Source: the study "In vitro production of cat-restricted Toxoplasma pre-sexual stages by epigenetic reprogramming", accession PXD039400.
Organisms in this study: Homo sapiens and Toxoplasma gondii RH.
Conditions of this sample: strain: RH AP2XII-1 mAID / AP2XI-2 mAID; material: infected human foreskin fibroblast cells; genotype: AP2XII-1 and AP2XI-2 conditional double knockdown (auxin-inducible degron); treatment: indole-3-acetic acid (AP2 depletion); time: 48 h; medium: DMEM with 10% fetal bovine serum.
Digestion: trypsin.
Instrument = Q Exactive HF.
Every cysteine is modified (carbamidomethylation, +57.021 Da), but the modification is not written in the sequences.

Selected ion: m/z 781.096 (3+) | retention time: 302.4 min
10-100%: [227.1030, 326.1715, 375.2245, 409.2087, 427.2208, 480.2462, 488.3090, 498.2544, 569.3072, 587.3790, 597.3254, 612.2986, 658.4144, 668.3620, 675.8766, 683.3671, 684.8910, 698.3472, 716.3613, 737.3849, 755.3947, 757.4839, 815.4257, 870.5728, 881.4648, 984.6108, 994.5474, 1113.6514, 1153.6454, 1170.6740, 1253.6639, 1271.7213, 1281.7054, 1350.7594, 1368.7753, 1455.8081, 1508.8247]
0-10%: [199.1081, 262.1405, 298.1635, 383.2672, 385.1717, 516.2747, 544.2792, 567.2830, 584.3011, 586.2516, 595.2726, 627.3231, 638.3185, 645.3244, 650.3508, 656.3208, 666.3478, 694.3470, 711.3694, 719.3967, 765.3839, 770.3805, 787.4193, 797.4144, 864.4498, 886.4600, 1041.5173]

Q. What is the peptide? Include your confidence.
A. FAPEVTAVASPTGENLVAVILDK (99%)

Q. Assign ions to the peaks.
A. [(262.1405, "y(2)"), (375.2245, "y(3)"), (488.3090, "y(4)"), (587.3790, "y(5)"), (658.4144, "y(6)"), (757.4839, "y(7)"), (870.5728, "y(8)"), (984.6108, "y(9)"), (1113.6514, "y(10)"), (1170.6740, "y(11)"), (1271.7213, "y(12)"), (1368.7753, "y(13)"), (684.8910, "y(13)^2"), (1455.8081, "y(14)"), (544.2792, "b(5)"), (645.3244, "b(6)"), (716.3613, "b(7)"), (815.4257, "b(8)"), (886.4600, "b(9)"), (1153.6454, "y(11)-17"), (1350.7594, "y(13)-18"), (719.3967, "y(14)-18^2"), (1508.8247, "y(15)-18"), (698.3472, "b(7)-18"), (797.4144, "b(8)-18"), (199.1081, "PT internal"), (227.1030, "PE internal"), (326.1715, "PEV internal"), (383.2672, "LVAV internal"), (385.1717, "PTGE internal"), (427.2208, "PEVT internal"), (498.2544, "PEVTA internal"), (597.3254, "PEVTAV internal"), (612.2986, "PTGENL internal")]

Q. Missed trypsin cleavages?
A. There are none.

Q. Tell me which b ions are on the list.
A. b5, b6, b7, b8 and b9.